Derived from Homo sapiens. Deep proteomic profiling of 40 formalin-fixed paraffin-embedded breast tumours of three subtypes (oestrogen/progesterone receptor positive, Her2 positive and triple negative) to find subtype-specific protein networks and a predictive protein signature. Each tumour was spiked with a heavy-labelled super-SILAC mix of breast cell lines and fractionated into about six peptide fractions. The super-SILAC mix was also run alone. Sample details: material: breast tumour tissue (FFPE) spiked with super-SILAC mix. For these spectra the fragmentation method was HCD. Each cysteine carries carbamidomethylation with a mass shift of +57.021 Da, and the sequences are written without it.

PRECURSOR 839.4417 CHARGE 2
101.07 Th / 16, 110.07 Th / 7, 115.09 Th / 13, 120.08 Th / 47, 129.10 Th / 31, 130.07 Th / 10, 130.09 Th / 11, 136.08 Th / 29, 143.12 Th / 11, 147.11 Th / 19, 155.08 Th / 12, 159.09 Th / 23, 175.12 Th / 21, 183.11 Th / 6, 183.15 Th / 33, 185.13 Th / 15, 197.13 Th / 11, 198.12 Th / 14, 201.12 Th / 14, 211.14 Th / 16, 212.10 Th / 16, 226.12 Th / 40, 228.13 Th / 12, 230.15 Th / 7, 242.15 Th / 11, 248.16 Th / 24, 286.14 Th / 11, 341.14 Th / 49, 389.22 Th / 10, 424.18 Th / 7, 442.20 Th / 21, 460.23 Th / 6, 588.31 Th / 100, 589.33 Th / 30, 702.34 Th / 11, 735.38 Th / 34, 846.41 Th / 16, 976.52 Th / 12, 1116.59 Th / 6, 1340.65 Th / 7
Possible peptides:
1. LPQDTFIQFPGWTK (prob. 90%)
Chemical formula: C81H116N18O21 | Precursor mass error: +7.5 ppm | Cleavages seen: 6 of 13 | From protein: Beta-galactosidase (GLB1, P16278) | Location: 565-578 | Stretches of unproven order: L1-P2, Q3-F6, I7-Q8, P10-W12
Labelled peaks: 147.11: y1 +K; 248.16: y2 +T; 588.31: y5 +PGW; 735.38: y6 +F; 976.52: y8 +IQ; 211.14: b2 +LP; 702.34: b6; 129.10: y1-H2O; 130.09: y1-NH3; 230.15: y2-H2O; 846.41: y7-NH3; 183.15: a2; 155.08: int(PG); 198.12: int(PQ-CO); 226.12: int(PQ); 242.15: int(IQ); 341.14: int(PQD); 389.22: int(FIQ); 101.07: immonium Q; 120.08: immonium F; 159.09: immonium W